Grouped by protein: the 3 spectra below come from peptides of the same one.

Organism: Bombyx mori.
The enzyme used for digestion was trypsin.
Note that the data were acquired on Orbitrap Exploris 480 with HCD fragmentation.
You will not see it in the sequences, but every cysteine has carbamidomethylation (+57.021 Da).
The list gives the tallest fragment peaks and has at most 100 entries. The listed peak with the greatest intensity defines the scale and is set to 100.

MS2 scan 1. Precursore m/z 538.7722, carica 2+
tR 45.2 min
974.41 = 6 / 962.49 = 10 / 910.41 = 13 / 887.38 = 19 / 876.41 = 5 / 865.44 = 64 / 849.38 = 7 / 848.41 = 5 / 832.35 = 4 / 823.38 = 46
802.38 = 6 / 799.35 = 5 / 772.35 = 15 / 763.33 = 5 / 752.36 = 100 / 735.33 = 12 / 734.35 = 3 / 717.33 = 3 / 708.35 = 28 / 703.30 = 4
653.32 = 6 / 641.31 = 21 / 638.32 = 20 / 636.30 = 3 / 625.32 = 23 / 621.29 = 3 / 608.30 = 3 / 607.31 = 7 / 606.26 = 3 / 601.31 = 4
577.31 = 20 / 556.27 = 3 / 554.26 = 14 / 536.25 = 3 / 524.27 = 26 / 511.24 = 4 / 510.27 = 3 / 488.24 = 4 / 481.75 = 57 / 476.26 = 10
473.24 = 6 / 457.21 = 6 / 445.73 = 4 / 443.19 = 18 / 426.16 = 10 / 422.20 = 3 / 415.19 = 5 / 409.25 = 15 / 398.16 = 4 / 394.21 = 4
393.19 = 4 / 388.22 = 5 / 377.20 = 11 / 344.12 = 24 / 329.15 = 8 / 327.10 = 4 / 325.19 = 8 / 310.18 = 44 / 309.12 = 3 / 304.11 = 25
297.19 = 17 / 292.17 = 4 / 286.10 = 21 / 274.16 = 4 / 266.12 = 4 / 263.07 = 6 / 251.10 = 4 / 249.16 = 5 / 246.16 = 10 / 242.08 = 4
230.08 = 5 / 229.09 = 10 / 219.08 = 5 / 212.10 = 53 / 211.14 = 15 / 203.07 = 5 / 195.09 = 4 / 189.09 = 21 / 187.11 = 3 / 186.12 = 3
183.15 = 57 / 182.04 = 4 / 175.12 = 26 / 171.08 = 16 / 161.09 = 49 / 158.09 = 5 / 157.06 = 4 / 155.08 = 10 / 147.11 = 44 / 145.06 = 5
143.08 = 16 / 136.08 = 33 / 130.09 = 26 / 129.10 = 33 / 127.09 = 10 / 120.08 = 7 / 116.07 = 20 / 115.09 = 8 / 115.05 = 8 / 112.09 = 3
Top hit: GGPLNNDVYK (confidence 0.99)
Fragment annotation:
115.05  b2
129.10  y1-H2O
130.09  y1-NH3
136.08  imm Y
147.11  y1
212.10  b3
292.17  y2-H2O
297.19  a4
310.18  y2
325.19  b4
329.15  internal NDV
344.12  internal NND
409.25  y3
422.20  b5-NH3
443.19  internal NNDV
457.21  internal LNND
473.24  y8-NH3^2
481.75  y8^2
524.27  y4
536.25  b6-NH3
554.26  internal PLNND
621.29  y5-NH3
638.32  y5
653.32  internal PLNNDV
734.35  y6-H2O
735.33  y6-NH3
752.36  y6
848.41  y7-NH3
865.44  y7
962.49  y8
Likely interfering peptide: TSDMTFM[+15.9949]AR [z=2] - y1 175.12, b2 189.09, y2 246.16, b3 304.11, y3 393.19, y5 641.31, y6 772.35, y7 887.38, y8 974.41

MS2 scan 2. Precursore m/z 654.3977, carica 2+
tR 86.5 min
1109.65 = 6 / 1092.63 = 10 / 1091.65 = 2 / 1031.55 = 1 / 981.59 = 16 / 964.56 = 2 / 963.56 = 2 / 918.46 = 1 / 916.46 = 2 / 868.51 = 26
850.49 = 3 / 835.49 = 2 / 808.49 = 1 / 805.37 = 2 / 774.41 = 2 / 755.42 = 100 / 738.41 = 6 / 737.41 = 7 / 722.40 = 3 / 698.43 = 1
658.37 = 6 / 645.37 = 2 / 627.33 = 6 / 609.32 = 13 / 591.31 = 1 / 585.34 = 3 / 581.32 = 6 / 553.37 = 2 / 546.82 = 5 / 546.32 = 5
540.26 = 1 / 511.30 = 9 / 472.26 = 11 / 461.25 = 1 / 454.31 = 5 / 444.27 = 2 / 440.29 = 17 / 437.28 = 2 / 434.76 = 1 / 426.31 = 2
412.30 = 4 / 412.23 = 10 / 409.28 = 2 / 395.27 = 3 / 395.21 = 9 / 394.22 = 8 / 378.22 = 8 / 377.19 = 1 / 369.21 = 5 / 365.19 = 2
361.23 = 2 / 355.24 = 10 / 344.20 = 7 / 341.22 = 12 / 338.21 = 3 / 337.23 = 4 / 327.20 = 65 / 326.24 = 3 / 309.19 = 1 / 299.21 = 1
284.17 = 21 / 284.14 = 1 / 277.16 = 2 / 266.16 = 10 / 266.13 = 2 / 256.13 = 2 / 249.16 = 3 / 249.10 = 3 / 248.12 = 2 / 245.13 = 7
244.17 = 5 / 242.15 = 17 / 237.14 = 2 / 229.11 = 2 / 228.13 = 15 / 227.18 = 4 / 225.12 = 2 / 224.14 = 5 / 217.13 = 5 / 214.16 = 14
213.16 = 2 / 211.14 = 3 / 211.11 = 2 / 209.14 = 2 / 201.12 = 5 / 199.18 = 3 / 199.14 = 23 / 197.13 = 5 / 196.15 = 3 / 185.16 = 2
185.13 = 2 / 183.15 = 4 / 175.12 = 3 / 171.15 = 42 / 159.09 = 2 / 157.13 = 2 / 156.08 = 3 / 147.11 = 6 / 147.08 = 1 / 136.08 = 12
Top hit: VVQLLPFVQHK (confidence 0.99)
Fragment annotation:
147.11  y1
171.15  a2
183.15  internal LP-CO
199.14  b2
199.18  internal LL-CO
211.14  internal LP
214.16  internal QL-CO
217.13  internal PF-CO
227.18  internal LL
228.13  internal VQ
242.15  internal QL
245.13  internal PF
266.13  internal QH
266.16  y2-H2O
284.17  y2
299.21  a3
309.19  b3-H2O
327.20  b3
341.22  internal VQL
344.20  internal PFV
355.24  internal QLL
365.19  internal VQH
378.22  y6^2
394.22  y3-H2O
395.21  y3-NH3
412.23  y3
412.30  a4
434.76  y7^2
440.29  b4
454.31  internal VQLL
472.26  internal PFVQ
511.30  y4
546.82  y9-NH3^2
553.37  b5
609.32  internal PFVQH
658.37  y5
755.42  y6
868.51  y7
964.56  y8-NH3
981.59  y8
1092.63  y9-NH3
1109.65  y9

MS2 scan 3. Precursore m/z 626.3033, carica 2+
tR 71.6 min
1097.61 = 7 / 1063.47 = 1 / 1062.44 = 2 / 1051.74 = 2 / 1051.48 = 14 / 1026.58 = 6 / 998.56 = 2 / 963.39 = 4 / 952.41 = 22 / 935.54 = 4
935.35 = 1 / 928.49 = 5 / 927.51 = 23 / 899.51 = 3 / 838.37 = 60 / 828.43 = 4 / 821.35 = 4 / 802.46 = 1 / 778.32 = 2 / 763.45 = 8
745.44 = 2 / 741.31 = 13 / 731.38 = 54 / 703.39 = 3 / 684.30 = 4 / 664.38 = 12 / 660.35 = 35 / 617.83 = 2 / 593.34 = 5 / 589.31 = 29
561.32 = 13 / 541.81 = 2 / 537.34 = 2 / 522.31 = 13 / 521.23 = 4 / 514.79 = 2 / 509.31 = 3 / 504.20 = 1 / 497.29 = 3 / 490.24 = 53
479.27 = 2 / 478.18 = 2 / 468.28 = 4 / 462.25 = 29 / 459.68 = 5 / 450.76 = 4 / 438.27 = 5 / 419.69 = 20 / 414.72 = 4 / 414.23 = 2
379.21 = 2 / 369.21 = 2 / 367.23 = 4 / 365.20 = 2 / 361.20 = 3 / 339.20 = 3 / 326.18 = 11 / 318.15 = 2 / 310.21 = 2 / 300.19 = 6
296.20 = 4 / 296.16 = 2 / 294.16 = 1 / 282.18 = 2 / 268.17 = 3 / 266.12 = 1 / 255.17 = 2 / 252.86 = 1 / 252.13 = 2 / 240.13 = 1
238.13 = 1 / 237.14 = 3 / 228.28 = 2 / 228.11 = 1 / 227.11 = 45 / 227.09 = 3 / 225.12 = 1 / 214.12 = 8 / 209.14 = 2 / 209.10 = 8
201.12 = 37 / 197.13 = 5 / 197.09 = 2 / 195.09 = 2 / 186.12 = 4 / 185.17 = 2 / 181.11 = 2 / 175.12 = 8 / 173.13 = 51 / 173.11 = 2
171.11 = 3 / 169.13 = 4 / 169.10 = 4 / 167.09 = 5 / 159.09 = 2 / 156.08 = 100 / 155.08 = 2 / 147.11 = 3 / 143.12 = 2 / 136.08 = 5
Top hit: SIVNPGYCWR (confidence 0.99)
Fragment annotation:
136.08  imm Y
159.09  imm W
173.13  a2
175.12  y1
201.12  b2
282.18  b3-H2O
300.19  b3
318.15  internal PGY
361.20  y2
414.23  b4
419.69  y6^2
478.18  internal PGYC
504.20  y3-NH3
521.23  y3
684.30  y4
741.31  y5
821.35  y6-NH3
838.37  y6
952.41  y7
1051.48  y8

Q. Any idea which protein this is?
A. Carbonic anhydrase (692876, Q2F607).

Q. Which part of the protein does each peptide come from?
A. SIVNPGYCWR (59-68), GGPLNNDVYK (80-89), VVQLLPFVQHK (160-170).

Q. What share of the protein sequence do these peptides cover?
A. 31 out of 265 residues (12%).